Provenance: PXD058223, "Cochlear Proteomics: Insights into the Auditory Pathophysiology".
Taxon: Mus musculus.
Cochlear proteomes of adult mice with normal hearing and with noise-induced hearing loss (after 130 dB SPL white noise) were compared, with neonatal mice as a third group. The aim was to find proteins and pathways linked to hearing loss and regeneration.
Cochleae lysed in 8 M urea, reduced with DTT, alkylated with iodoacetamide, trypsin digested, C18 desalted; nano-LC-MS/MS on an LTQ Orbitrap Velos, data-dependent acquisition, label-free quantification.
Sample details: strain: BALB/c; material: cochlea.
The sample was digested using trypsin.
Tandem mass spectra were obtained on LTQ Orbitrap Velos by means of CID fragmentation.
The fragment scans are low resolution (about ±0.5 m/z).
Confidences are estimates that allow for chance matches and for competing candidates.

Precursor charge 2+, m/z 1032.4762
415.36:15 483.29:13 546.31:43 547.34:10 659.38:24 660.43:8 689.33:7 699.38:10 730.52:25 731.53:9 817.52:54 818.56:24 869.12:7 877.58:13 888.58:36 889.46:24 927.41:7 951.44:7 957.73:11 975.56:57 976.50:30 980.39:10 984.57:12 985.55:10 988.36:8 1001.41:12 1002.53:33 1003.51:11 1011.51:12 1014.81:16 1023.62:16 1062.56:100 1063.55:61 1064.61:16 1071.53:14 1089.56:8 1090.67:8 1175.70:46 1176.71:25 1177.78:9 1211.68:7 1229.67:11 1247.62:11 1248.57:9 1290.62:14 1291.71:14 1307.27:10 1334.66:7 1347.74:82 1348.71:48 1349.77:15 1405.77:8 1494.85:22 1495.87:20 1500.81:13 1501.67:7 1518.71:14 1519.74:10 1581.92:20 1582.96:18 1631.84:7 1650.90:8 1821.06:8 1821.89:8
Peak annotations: 415.36 (y4), 483.29 (b3), 546.31 (y5), 547.34 (y5+i), 659.38 (y6), 660.43 (y6+i), 689.33 (a5), 699.38 (b5-H2O), 730.52 (y7), 731.53 (y7+i), 817.52 (y8), 818.56 (y8+i), 877.58 (y17^2), 888.58 (y9), 889.46 (b7), 975.56 (y10), 976.50 (y10+i), 984.57 (b8-H2O), 1002.53 (b8), 1003.51 (b8+i), 1023.62 (parent-H2O^2), 1062.56 (y11), 1063.55 (y11+i), 1071.53 (b9-H2O), 1089.56 (b9), 1175.70 (y12), 1176.71 (y12+i), 1229.67 (b11-H2O), 1247.62 (b11), 1248.57 (b11+i), 1290.62 (y13), 1291.71 (y13+i), 1334.66 (b12), 1347.74 (y14), 1348.71 (y14+i), 1405.77 (b13), 1494.85 (y15), 1495.87 (y15+i), 1500.81 (b14-H2O), 1501.67 (b14-H2O+i), 1518.71 (b14), 1519.74 (b14+i), 1581.92 (y16), 1582.96 (y16+i), 1631.84 (b15-H2O), 1821.06 (b17), 1821.89 (b17+i)
Proposed sequence: YFD[Carbamidomethyl]SFGDLSSASAIMGNPK
Certainty: medium
Competing matches: [Carbamidomethyl]-YFDSFGDLSSASAIMGNPK (very low)